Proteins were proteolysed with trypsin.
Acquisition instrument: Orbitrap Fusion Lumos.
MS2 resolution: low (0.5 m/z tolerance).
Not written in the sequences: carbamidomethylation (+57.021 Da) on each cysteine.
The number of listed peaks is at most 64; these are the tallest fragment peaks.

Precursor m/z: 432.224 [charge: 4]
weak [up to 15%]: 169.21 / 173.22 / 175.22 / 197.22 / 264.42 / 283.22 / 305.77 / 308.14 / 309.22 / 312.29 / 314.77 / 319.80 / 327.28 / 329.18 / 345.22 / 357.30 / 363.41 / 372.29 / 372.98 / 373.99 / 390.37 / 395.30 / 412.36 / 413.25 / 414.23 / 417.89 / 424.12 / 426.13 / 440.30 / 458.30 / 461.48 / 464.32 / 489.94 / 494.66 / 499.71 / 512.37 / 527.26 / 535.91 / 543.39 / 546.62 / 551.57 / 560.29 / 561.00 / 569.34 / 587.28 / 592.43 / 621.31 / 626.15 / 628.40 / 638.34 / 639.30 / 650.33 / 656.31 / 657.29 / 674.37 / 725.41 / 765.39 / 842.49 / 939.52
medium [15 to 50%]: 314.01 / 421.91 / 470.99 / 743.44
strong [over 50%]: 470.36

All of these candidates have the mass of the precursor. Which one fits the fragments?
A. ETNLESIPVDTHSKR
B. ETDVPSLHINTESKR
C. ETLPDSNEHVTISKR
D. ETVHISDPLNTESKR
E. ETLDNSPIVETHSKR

A, that is, ETNLESIPVDTHSKR.

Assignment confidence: very strong, 99%
Assigned peaks:
175.22: y1
314.01: y8+++
327.28: b3-H2O
345.22: b3
372.29: y3-H2O or y6++
390.37: y3
421.91: y7++
440.30: b4-H2O
458.30: b4
461.48: y8-H2O++ or y12+++
470.36: y8++
569.34: b5-H2O
587.28: b5
628.40: y5
656.31: b6-H2O
674.37: b6
725.41: y6-H2O
743.44: y6
842.49: y7
939.52: y8